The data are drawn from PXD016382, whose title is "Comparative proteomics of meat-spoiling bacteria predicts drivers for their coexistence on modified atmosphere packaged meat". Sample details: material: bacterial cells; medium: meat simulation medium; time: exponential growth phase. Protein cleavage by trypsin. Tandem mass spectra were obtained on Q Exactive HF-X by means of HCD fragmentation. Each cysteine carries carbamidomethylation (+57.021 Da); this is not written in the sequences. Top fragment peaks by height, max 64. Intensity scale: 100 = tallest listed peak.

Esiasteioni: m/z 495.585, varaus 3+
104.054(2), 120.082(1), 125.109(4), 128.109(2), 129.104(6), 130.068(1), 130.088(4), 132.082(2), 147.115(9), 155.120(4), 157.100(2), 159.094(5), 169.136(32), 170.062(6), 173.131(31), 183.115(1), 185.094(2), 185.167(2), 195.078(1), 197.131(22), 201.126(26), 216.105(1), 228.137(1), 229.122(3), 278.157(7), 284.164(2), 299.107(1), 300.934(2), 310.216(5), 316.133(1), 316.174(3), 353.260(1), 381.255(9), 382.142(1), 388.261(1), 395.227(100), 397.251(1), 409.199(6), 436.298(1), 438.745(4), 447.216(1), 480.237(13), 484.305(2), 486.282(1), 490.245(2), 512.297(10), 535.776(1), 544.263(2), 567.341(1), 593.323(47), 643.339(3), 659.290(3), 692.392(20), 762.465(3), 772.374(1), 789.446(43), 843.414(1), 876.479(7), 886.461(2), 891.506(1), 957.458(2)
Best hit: WEVLNAIDHEMK (probable, 90%)
Modified residues: none
Elemental formula: C66H101N17O20S
Calculated mass: 1483.7129 Da
Intensity explained: 9%
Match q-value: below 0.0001
Observed mass: 1483.733 Da
Stretches of unproven order: W1-E2, H9-E10
Peak labels:
  104.054 imm(M)
  129.104 y1-H2O
  130.088 y1-NH3
  147.115 y1
  159.094 imm(W)
  278.157 y2
  316.133 b2
  535.776 y9 2+
  544.263 y4
  659.290 y5
  772.374 y6
  843.414 y7
  957.458 y8
Further peaks fit a co-eluting peptide: LSPVLAMMK/2 at m/z 495.29, with b2 201.126, b4 397.251, y3 409.199, y4 480.237, y5 593.323, y6 692.392, y7 789.446, y8 876.479